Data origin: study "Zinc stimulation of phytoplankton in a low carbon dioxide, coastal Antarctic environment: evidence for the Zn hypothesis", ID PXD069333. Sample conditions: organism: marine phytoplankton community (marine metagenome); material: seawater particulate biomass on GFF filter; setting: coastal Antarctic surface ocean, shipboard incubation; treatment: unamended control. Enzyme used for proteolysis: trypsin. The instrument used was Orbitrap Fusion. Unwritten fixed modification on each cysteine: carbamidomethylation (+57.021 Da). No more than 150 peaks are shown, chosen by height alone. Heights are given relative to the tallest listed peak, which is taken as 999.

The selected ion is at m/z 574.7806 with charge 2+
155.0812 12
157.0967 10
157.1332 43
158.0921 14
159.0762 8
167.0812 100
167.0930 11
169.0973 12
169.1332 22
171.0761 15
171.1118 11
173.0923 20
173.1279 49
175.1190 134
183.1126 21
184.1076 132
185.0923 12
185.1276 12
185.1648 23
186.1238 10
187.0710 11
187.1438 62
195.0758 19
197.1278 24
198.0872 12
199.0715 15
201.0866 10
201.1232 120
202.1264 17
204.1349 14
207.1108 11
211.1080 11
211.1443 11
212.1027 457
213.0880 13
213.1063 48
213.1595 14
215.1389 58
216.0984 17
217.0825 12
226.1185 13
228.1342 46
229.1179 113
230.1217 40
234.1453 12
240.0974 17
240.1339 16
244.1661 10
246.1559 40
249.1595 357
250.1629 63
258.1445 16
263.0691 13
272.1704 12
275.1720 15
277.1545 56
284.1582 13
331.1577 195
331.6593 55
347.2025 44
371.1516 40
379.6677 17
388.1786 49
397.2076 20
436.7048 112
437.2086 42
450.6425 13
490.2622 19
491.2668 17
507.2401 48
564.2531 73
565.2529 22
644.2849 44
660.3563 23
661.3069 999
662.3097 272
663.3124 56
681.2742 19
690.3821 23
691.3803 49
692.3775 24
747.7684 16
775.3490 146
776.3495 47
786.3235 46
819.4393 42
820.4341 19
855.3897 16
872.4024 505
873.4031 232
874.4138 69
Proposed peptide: YLPNPGCTAR [99%]
Molecular formula: C49H77N15O15S
Monoisotopic mass: 1147.5444 Da
Intensity explained: 73%
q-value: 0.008
Precursor neutral mass: 1147.547 Da
Cleavage: one end was not made by the enzyme
Order not fixed by the main ion series: Y1-L2, G6-C7
Peak annotations:
155.08 internal PG
158.09 y1-NH3
173.09 internal TA
175.12 y1
184.11 internal PN-CO
211.14 internal LP
212.10 internal PN
213.11 internal PN isotope
246.16 y2
249.16 a2
250.16 a2 isotope
277.15 b2
331.16 y6^2+
331.66 y6^2+ isotope
347.20 y3
379.67 y7-NH3^2+
388.18 y7^2+
436.70 y8^2+
437.21 y8^2+ isotope
564.25 y5
565.25 y5 isotope
644.28 y6-NH3
661.31 y6
662.31 y6 isotope
663.31 y6 2nd isotope
775.35 y7
776.35 y7 isotope
872.40 y8
873.40 y8 isotope
874.41 y8 2nd isotope